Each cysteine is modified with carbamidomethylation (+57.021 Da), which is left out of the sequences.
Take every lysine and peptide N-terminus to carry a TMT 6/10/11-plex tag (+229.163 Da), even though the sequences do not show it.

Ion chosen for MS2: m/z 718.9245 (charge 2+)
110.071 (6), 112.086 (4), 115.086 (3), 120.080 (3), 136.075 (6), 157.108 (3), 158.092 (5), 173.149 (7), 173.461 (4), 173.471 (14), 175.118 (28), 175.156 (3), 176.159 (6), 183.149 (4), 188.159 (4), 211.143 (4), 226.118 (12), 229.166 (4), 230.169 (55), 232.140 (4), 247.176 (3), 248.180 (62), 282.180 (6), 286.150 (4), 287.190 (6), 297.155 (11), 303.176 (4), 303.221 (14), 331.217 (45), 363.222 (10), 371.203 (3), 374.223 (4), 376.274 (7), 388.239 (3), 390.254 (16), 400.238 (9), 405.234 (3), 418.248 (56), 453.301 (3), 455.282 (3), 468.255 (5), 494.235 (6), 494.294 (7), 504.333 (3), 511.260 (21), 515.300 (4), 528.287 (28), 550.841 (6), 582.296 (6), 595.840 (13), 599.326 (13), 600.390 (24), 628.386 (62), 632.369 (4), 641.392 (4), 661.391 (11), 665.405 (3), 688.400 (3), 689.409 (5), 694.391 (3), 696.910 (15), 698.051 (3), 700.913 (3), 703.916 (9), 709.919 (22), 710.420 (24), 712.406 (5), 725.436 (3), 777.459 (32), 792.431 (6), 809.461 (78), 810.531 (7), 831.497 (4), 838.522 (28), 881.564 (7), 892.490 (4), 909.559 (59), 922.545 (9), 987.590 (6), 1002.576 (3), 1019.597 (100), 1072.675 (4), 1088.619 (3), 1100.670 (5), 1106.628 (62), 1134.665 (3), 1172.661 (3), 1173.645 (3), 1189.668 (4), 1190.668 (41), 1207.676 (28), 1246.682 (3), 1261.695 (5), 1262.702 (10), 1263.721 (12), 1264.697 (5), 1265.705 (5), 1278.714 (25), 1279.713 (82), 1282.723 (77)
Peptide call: TSPLPLAPQAGR, 0.99
Modified residues: only the fixed ones | Matched intensity: 58% | Bond coverage: 10 of 11 | Protein: Nucleoporin POM152 (POM152, G0SB44) | Residues: 36-47 | Neutral mass: 1435.834 Da | Residues the ladder does not order: P8-Q9
Fragment annotation:
- 112.086: R-NH3 immonium
- 157.108: y(1)-H2O
- 158.092: y(1)-NH3
- 175.118: y(1)
- 183.149: int. PL-CO
- 211.143: int. PL
- 226.118: int. PQ
- 230.169: cleaved tag
- 232.140: y(2)
- 282.180: int. PLA
- 286.150: y(3)-NH3
- 297.155: int. APQ
- 303.176: y(3)
- 303.221: a(1)
- 331.217: b(1)
- 390.254: a(2)
- 400.238: b(2)-H2O
- 405.234: y(8)++
- 418.248: b(2)
- 511.260: y(5)-NH3
- 515.300: b(3)
- 528.287: y(5)
- 582.296: y(6)-NH3
- 599.326: y(6)
- 600.390: a(4)
- 628.386: b(4)
- 709.919: prec-H2O++
- 710.420: prec-H2O++ isotope
- 712.406: y(7)
- 725.436: b(5)
- 792.431: y(8)-NH3
- 809.461: y(8)
- 810.531: a(6)
- 838.522: b(6)
- 881.564: a(7)
- 909.559: b(7)
- 922.545: y(9)
- 1002.576: y(10)-NH3
- 1019.597: y(10)
- 1088.619: y(11)-H2O
- 1106.628: y(11)
- 1134.665: b(9)

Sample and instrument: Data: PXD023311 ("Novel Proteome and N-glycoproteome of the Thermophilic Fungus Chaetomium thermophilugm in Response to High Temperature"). Sample: Thermochaetoides thermophila. Sample conditions: strain: CGMCC 3.17990; material: mycelium; medium: CCM medium; time: 3 days growth; temperature: 30, 50 and 55 °C mixed in one TMT set; fraction: 8. enzyme=trypsin. How were the spectra acquired? On Q Exactive Plus, using HCD.